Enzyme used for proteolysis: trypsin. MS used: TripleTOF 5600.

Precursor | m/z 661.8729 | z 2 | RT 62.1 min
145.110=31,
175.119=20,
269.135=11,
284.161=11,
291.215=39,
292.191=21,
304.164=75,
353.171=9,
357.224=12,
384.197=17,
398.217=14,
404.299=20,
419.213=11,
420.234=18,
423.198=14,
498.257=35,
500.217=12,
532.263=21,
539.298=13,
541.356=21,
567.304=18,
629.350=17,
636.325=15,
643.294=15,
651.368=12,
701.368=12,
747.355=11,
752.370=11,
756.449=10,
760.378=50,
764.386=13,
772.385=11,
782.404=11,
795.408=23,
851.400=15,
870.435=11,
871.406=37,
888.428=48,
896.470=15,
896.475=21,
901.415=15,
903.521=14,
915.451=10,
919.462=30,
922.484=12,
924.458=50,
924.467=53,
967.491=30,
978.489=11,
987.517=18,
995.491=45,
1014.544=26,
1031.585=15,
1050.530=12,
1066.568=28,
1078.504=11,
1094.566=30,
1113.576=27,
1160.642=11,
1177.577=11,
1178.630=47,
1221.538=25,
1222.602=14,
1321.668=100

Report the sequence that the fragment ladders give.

A precursor at m/z 661.8729 with charge 2+ means a neutral mass of 1321.731 Da.

In the y series, reading runs from the C-terminus and begins at water plus a proton (19.018):
y1 291.215: +272.197 = K(+144.10)
y2 404.299: +113.084 = L/I
y3 541.356: +137.057 = H
y5 756.449: +215.093 = a gap that may be N + T, or Q + S (this step gives no order)
y6 903.521: +147.072 = F
y7 1031.585: +128.064 = Q
What is left from the last y ion to MH+: 291.15 = F with the terminal +144.10

b ions read from the N-terminal end; the starting point is a proton (1.007):
b2 420.234: +419.227 = a gap that may be F + Q, after taking off the terminal +144.10 (this step gives no order)
b3 567.304: +147.070 = F
b5 782.404: +215.100 = a gap that may be N + T, or Q + S (this step gives no order)
b6 919.462: +137.058 = H
Whole peptide (MH+, less water) minus the last b ion: 385.27 = a gap that may be K(+144.10) + L/I (this step gives no order)

That gives (itraq4)-FQF[gap 215.100]HLK(itraq4); these steps do not settle the rest. Each L may be isoleucine.

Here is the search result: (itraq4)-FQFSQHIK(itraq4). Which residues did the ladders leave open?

215.100: SQ, 215.091 by calculation
The peptide's calculated mass is 1321.739 Da.

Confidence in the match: 0.99
Ion assignments: 145.11: whole tag; 291.22: y1; 404.30: y2; 420.23: b2; 541.36: y3; 567.30: b3; 636.33: b4-H2O; 756.45: y5; 764.39: b5-H2O; 782.40: b5; 903.52: y6; 919.46: b6; 1014.54: b7-H2O; 1031.59: y7